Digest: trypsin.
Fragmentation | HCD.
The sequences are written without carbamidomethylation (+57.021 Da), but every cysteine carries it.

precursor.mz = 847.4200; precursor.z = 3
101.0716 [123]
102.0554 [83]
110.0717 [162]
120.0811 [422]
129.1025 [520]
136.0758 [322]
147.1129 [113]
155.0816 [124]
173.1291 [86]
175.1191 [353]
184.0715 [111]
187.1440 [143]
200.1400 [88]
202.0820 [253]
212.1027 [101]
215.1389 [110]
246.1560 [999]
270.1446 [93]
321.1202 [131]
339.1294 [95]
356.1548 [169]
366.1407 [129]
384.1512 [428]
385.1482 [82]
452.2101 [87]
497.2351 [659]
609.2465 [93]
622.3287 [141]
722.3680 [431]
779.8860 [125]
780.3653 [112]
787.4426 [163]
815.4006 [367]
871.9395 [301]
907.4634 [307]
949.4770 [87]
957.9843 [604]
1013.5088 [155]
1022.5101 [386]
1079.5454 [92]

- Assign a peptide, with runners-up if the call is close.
  (-17.03)-QASNLETAIADAEQRGDNALKDAR
Assignment confidence: almost certain

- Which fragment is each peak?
  y1 (175.1191), y2 (246.1560), y7 (787.4426), y11^2 (622.3287), y13^2 (722.3680), y14^2 (779.8860), y15^2 (815.4006), y16^2 (871.9395), y17^2 (907.4634), y18^2 (957.9843), y19^2 (1022.5101), b4 (384.1512), b5 (497.2351), y18-NH3^2 (949.4770), y19-H2O^2 (1013.5088), b4-H2O (366.1407), b6-NH3 (609.2465), a2 (155.0816), a4 (356.1548), int(SN-H2O) (184.0715), int(SN) (202.0820), immonium Q (101.0716), immonium E (102.0554)

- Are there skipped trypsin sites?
  The peptide has 2, after R15 and K21.